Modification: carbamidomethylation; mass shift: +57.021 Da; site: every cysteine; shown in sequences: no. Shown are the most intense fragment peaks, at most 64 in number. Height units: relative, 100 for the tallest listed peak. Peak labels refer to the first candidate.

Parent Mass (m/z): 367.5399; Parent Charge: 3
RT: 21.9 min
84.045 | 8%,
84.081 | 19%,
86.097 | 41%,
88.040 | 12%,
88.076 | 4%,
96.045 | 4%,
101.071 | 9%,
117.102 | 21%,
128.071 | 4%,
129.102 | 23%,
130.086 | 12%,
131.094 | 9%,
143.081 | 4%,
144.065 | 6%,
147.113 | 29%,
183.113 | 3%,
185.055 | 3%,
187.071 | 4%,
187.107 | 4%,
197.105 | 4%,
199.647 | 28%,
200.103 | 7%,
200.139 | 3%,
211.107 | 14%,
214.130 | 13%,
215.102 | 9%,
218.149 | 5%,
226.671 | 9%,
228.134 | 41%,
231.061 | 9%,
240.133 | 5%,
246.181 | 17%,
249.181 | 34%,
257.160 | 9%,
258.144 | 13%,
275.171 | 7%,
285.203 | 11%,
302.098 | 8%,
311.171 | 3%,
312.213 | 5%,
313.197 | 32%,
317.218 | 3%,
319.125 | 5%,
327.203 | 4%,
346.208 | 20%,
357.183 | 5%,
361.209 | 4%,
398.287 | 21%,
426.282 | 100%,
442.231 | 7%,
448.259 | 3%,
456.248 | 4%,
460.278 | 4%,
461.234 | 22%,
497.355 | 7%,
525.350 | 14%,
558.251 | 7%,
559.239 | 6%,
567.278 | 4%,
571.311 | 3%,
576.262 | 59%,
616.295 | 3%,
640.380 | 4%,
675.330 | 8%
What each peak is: [(147.113, "y1 +K"), (275.171, "y2 +Q"), (346.208, "y3 +A"), (461.234, "y4 +D"), (576.262, "y5 +N[Deamidated]"), (675.330, "y6 +V"), (214.130, "b2 +GR"), (313.197, "b3 +V"), (426.282, "b4 +L"), (525.350, "b5 +V"), (640.380, "b6 +N[Deamidated]"), (129.102, "y1-H2O"), (130.086, "y1-NH3"), (257.160, "y2-H2O"), (258.144, "y2-NH3"), (558.251, "y5-H2O"), (559.239, "y5-NH3"), (197.105, "b2-NH3"), (285.203, "a3"), (398.287, "a4"), (497.355, "a5"), (187.071, "internal DA"), (187.107, "internal VN[Deamidated]-CO"), (200.103, "internal AQ"), (215.102, "internal VN[Deamidated]"), (231.061, "internal N[Deamidated]D"), (302.098, "internal N[Deamidated]DA"), (84.045, "imm. Q-NH3"), (84.081, "imm. K-NH3"), (86.097, "imm. L/I"), (88.040, "imm. D"), (101.071, "imm. Q")]
Top hit: GRVLVN[Deamidated]DAQK
Certainty: 99%
Calculated monoisotopic mass: 1099.5986 Da | Mass error: -0.6 ppm | Matched intensity: 67% | Protein: Transcription intermediary factor 1-beta (TRIM28, Q13263) | Position in protein: 310-319 | Residues the ladder does not order: G1-R2

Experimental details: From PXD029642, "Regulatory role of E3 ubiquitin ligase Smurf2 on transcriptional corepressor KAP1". The sample analysed here came from Homo sapiens. Conditions of this sample: strain: HEK293T; material: cells; genotype: FLAG-KAP1 overexpression. The digestion used trypsin. Fragment spectra were generated by HCD and measured on Q Exactive.